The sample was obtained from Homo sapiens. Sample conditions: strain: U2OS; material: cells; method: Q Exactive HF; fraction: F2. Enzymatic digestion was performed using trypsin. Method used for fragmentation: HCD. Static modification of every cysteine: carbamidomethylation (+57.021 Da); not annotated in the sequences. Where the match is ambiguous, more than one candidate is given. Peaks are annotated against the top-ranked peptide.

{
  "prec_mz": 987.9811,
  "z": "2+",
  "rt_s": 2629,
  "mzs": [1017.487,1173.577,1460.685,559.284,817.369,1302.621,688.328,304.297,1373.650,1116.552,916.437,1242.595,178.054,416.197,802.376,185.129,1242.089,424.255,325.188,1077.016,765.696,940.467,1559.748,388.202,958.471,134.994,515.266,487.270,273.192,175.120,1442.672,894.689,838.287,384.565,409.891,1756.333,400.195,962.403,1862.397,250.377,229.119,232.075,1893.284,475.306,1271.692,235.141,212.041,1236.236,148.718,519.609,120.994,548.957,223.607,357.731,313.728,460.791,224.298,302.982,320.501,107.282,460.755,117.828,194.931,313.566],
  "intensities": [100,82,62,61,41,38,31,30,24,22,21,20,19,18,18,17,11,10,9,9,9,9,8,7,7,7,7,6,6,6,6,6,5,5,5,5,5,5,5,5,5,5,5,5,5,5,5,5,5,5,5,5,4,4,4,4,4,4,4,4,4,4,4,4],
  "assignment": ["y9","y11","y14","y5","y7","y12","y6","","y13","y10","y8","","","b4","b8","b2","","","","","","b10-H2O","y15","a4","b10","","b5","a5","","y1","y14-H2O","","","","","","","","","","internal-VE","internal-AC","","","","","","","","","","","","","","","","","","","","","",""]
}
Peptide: ALACVSAEGVTVEEPASER 99%
Modifications: only the fixed ones
Theoretical neutral mass: 1973.9364 Da
Error: +5.7 ppm
Protein's organism: Homo sapiens
Measured neutral mass: 1973.948 Da
Order not shown by the fragments: A1-L2, A3-C4, P15-E18